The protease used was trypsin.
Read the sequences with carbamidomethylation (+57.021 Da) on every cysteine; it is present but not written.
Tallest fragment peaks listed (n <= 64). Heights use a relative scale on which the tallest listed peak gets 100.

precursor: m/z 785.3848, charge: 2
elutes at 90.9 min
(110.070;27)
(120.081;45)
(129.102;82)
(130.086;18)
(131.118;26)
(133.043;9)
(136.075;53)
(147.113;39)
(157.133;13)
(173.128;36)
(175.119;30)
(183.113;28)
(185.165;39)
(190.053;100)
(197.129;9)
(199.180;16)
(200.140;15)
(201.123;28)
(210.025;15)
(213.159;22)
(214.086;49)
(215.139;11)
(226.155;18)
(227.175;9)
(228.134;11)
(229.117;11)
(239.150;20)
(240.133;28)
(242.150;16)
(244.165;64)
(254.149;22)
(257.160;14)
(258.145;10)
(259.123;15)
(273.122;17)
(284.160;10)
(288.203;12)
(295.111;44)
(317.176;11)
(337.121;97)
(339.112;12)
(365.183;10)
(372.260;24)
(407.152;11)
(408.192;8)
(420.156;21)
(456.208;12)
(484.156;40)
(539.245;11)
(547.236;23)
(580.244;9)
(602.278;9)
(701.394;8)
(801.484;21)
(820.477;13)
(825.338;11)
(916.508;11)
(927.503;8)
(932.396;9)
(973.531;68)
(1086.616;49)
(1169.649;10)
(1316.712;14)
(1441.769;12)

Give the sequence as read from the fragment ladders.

A neutral mass of 1568.755 Da follows from the precursor at m/z 785.3848 with charge 2+.

y series, read from the C-terminus, starting from water plus a proton (19.018):
y1 147.113: +128.095 = K
y2 244.165: +97.052 = P
y3 372.260: +128.095 = K
y? 801.484: +429.224 = residues not identified by this step
y? 916.508: +115.024 = D
y? 973.531: +57.023 = G
y? 1086.616: +113.085 = L/I
Delta (MH+ - last y): 483.15 = residues not identified by this step

With a proton (1.007) as the starting point, the b ladder from the N-terminus reads:
b1 190.053: +189.046 = M(+15.99) with the terminal +42.01
b2 337.121: +147.068 = F
b3 484.156: +147.035 = M(+15.99)

These singly charged ions give only part of the sequence: [Acetyl]-M[Oxidation]FM[Oxidation]LGD[gap 429.224]KPK. L is written for L/I.

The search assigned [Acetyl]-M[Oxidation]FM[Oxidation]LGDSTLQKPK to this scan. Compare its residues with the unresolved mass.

429.224: STLQ, 429.222 by calculation
Whole peptide: calculated 1568.758 Da, measured 1568.755.

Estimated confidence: 99%
Peak annotations: 190.053 = b1; 337.121 = b2; 129.102 = y1-H2O; 973.531 = y9; 244.165 = y2; 1086.616 = y10; 120.081 = imm(F); 484.156 = b3; 147.113 = y1; 372.260 = y3; 801.484 = y7; 420.156 = b3-CH4SO; 130.086 = y1-NH3; 226.155 = y2-H2O; 273.122 = b2-CH4SO; 1316.712 = y12-CH4SO; 916.508 = y8; 1169.649 = y11-CH4SO; 408.192 = internal-FM[Oxidation]L